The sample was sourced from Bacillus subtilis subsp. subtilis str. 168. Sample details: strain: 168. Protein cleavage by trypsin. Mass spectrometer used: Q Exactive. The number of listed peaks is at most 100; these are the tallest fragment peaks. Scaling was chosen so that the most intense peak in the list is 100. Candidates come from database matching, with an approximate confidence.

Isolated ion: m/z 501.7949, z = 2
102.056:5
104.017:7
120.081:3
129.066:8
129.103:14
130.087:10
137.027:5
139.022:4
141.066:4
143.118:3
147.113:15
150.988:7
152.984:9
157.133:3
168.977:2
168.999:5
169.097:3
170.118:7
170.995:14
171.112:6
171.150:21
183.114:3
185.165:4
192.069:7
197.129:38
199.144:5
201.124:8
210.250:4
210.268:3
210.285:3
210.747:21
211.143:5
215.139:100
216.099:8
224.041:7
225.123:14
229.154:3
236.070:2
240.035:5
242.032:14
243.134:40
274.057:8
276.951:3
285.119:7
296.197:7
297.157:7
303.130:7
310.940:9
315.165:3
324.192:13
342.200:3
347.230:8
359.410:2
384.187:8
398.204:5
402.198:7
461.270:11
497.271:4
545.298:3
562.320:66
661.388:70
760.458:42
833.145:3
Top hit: ELVVTNSIK
Confidence: very strong, 99%
Runners-up: none close
Modified residues: none
Mass error: -0.5 ppm
Cleavages seen: 6 of 8
Source protein: Ribose-phosphate pyrophosphokinase (prs, P14193)
Residues: 272-280
Species: Bacillus subtilis
Observed mass: 1001.575 Da
Order taken from the database: E1-L2, S7-I8
Explained peaks: 147.113 = y1, 347.230 = y3, 461.270 = y4, 562.320 = y5, 661.388 = y6, 760.458 = y7, 243.134 = b2, 342.200 = b3, 129.103 = y1-H2O, 130.087 = y1-NH3, 545.298 = y5-NH3, 225.123 = b2-H2O, 324.192 = b3-H2O, 102.056 = a1, 215.139 = a2, 171.150 = internal VV-CO, 183.114 = internal VT-H2O, 199.144 = internal VV, 201.124 = internal VT, 216.099 = internal TN, 285.119 = internal TNS-H2O, 297.157 = internal VTN-H2O, 303.130 = internal TNS, 315.165 = internal VTN, 402.198 = internal VTNS